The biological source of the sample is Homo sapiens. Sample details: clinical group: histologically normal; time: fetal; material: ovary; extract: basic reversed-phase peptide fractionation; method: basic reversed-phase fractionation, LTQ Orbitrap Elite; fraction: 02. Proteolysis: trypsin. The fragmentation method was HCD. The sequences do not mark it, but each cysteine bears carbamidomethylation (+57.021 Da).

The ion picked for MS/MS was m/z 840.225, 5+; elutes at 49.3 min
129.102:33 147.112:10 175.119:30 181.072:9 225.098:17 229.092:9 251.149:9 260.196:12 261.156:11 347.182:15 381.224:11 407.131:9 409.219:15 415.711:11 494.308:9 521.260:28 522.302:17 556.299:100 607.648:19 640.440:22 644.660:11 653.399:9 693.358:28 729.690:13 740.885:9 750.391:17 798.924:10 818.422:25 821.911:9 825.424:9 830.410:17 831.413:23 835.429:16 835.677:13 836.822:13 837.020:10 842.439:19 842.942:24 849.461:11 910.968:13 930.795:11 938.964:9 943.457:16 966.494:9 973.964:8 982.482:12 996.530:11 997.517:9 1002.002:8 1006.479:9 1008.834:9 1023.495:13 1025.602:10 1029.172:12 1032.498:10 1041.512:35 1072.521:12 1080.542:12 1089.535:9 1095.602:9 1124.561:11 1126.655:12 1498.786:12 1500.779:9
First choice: LASHLNNVFVQQGHDQSSTLAQHSVELTLPNHHPFHR as its M+1 isotope 90%
Modifications: none
Calculated mass: 4195.0849 Da
Backbone bonds with an ion: 17 of 36
Source protein: Exocyst complex component 1 (EXOC1, Q9NV70)
Residues: 347-383
Organism: Homo sapiens
Stretches of unproven order: L1-H4, Q11-T19, L20-A21, V25-E26, L27-L29, P30-N31, P34-H36
What each peak is:
129.102 33 ?
147.112 10 ?
175.119 30 y1
181.072 9 ?
225.098 17 int SH
229.092 9 int NN
251.149 9 int HL
260.196 12 ?
261.156 11 ?
347.182 15 y5++
381.224 11 a4
407.131 9 ?
409.219 15 b4
415.711 11 y6++
494.308 9 a5
521.260 28 y8++
522.302 17 b5
556.299 100 y4
607.648 19 y15+++
640.440 22 ?
644.660 11 ?
653.399 9 ?
693.358 28 y5
729.690 13 ?
740.885 9 ?
750.391 17 b7
798.924 10 y13++
818.422 25 ?
821.911 9 b15-H2O++
825.424 9 ?
830.410 17 y6
831.413 23 y6 isotope
835.429 16 ?
835.677 13 ?
836.822 13 ?
837.020 10 ?
842.439 19 y14++
842.942 24 y14++ isotope
849.461 11 b8
910.968 13 y15++
930.795 11 ?
938.964 9 ?
943.457 16 b26+++
966.494 9 y16-NH3++
973.964 8 ?
982.482 12 ?
996.530 11 b9
997.517 9 ?
1002.002 8 y17-NH3++
1006.479 9 ?
1008.834 9 ?
1023.495 13 b19-H2O++
1025.602 10 ?
1029.172 12 ?
1032.498 10 b19++
1041.512 35 y8
1072.521 12 ?
1080.542 12 ?
1089.535 9 ?
1095.602 9 b10
1124.561 11 b21++
1126.655 12 ?
1498.786 12 ?
1500.779 9 ?